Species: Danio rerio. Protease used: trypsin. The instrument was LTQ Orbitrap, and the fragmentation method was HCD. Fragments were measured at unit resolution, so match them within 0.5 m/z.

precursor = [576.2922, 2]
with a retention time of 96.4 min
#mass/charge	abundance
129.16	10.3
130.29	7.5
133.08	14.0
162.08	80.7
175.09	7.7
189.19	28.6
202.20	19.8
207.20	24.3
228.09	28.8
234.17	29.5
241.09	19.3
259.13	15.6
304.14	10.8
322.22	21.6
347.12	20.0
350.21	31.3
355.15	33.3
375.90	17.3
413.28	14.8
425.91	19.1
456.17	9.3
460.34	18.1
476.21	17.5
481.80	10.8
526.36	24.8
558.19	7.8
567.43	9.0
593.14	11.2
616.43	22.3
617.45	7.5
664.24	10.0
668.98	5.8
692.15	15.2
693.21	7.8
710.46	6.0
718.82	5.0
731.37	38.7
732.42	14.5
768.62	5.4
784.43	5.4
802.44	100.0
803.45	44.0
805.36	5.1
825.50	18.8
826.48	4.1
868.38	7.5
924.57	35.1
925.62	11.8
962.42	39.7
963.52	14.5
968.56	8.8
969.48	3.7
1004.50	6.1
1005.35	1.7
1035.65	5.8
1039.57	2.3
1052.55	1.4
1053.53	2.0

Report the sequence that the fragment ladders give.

The 2+ precursor ion, m/z 576.2922, has neutral mass 1150.570 Da.

The y-ion series, read from the C-terminus, with a start of 19.018 (water plus a proton):
y2 234.17: +215.15 = possibly K/Q + S, or N + T (order not shown)
y3 347.12: +112.95 = L/I
y4 460.34: +113.22 = L/I
y? 616.43: +156.09 = possibly R, or G + V (order not shown)
y? 731.37: +114.94 = D
y? 802.44: +71.07 = A
y? 962.42: +159.98 = C(+57.02)
The gap from the last y ion to the whole peptide (MH+) is 189.16, which corresponds to residues not identified by this step

Start at 1.007 (a proton) and follow the b series from the N-terminus:
b2 350.21: +349.20 = possibly W + Y (order not shown)
b? 593.14: +242.93 = possibly D + K/Q, or E + N, or G + W, or R + S (order not shown)
b? 692.15: +99.01 = V
b? 805.36: +113.21 = L/I
End of the b ladder to MH+ - H2O: 328.21 = residues not identified by this step

Joining the ladders at b 593.14 and y 616.43: 56.99 = G

The steps fix [189.16]C[+57.0215]ADGVLL[215.15], where a mass stands for residues that they leave open. Read L as L or I.

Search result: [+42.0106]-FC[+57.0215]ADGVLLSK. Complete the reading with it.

Gap 189.16 -> [+42.0106]-F (189.079)
Gap 215.15 -> SK (215.127)
Peptide mass: 1150.569 Da (calculated).

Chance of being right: 85%
Matched peaks: y1-H2O at 129.16; a1 at 162.08; y2 at 234.17; a2 at 322.22; y3 at 347.12; b2 at 350.21; y4 at 460.34; y9++ at 481.80; precursor-H2O++ at 567.43; b5 at 593.14; y6 at 616.43; y6 isotope at 617.45; a6 at 664.24; b6 at 692.15; b6 isotope at 693.21; y7 at 731.37; y7 isotope at 732.42; y8-H2O at 784.43; y8 at 802.44; y8 isotope at 803.45; b7 at 805.36; y9 at 962.42; y9 isotope at 963.52